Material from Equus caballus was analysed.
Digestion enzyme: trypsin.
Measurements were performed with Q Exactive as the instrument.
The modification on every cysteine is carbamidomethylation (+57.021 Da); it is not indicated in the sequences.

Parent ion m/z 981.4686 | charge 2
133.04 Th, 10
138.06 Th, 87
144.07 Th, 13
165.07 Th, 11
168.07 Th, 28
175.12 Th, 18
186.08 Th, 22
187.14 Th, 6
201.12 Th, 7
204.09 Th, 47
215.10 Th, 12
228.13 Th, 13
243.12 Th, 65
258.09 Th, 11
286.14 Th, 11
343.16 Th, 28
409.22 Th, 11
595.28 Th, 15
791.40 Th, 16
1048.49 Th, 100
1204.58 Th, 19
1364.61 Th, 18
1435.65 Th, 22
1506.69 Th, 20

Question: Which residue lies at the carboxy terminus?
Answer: That is arginine (R).

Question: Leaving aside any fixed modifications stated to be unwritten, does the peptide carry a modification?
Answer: No, there is none to report.

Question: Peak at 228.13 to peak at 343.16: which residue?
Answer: For a gap of 115.03, the match is aspartate (D), with residue mass 115.03.

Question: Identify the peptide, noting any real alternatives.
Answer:
1) GAVDIAACGVPCPVGEFSR (confidence 99%)

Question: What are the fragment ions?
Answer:
175.12 → y1
409.22 → y3
595.28 → y5
791.40 → y7
1048.49 → y9
1204.58 → y11
1364.61 → y12
1435.65 → y13
1506.69 → y14
228.13 → b3
343.16 → b4
215.10 → internal-VD
258.09 → internal-PC
286.14 → internal-AVD
133.04 → imm C(cam)

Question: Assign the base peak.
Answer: At m/z 1048.49: y9, corresponding to the last 9 residues (PCPVGEFSR), charge 1+.

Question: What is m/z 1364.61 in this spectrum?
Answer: m/z 1364.61 is identified as y12, representing the last 12 residues (CGVPCPVGEFSR), charge 1+.